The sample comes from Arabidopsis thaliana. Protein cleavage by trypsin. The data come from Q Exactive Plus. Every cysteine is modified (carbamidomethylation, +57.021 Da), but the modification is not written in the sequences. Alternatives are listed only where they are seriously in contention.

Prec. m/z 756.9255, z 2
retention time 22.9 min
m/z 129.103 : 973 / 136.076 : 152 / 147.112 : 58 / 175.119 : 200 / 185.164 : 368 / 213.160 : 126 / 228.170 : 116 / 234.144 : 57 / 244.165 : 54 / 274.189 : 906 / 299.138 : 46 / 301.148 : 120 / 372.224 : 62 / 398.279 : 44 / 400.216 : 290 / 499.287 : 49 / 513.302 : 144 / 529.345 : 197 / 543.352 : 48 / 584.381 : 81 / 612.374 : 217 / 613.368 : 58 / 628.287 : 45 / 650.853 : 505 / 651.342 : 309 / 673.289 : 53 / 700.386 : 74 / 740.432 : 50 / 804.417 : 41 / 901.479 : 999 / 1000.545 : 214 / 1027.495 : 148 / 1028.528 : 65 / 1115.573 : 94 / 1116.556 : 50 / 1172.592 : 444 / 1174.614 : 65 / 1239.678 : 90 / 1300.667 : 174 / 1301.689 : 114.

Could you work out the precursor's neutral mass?
The m/z less the proton mass (1.00728), all multiplied by 2, is 1511.836 Da.

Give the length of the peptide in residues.
Residue count: 14.

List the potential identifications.
1. IVKGDVPNSLTDVR (99%)

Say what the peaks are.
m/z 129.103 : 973 none / 136.076 : 152 none / 147.112 : 58 none / 175.119 : 200 y1 / 185.164 : 368 a2 / 213.160 : 126 b2 / 228.170 : 116 int(VK) / 234.144 : 57 none / 244.165 : 54 none / 274.189 : 906 y2 / 299.138 : 46 int(PNS) / 301.148 : 120 none / 372.224 : 62 none / 398.279 : 44 b4 / 400.216 : 290 none / 499.287 : 49 none / 513.302 : 144 b5 / 529.345 : 197 none / 543.352 : 48 none / 584.381 : 81 a6 / 612.374 : 217 b6 / 613.368 : 58 none / 628.287 : 45 none / 650.853 : 505 y12++ / 651.342 : 309 none / 673.289 : 53 none / 700.386 : 74 y13++ / 740.432 : 50 none / 804.417 : 41 y7 / 901.479 : 999 y8 / 1000.545 : 214 y9 / 1027.495 : 148 none / 1028.528 : 65 none / 1115.573 : 94 y10 / 1116.556 : 50 none / 1172.592 : 444 y11 / 1174.614 : 65 none / 1239.678 : 90 b12 / 1300.667 : 174 y12 / 1301.689 : 114 none.

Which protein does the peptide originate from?
Chaperone protein ClpB1 (CLPB1, P42730), residues 224 to 237 (not unique: other genes encoding it, 1).

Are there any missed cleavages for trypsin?
Missed cleavages: 1; C-terminal to K3.